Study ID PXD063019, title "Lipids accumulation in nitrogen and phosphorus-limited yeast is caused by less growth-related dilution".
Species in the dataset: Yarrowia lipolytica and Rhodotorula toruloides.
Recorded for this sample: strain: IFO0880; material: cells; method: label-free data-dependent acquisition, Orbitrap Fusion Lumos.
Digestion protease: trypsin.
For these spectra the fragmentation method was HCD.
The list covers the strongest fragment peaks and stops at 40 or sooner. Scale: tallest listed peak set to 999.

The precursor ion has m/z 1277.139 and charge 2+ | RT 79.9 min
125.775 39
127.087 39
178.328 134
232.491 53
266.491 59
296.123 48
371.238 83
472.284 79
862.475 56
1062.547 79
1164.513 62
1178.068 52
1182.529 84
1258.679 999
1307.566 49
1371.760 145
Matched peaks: 1258.679 -> y11 | 1371.760 -> y12 | 1182.529 -> b11 | 371.238 -> y3 | 1062.547 -> y9 | 472.284 -> y4 | 1164.513 -> b11-H2O | 862.475 -> y7
Proposed peptide: TLYSSGSEEDLLPVAEQVYTPVR
Certainty: 0.90
Modifications: none; Chemical formula: C113H177N27O40; Calculated mass: 2552.2646 Da; Intensity explained: 77%; Backbone bonds with an ion: 6 of 22; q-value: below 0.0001; Peptide ends: one end was not made by the enzyme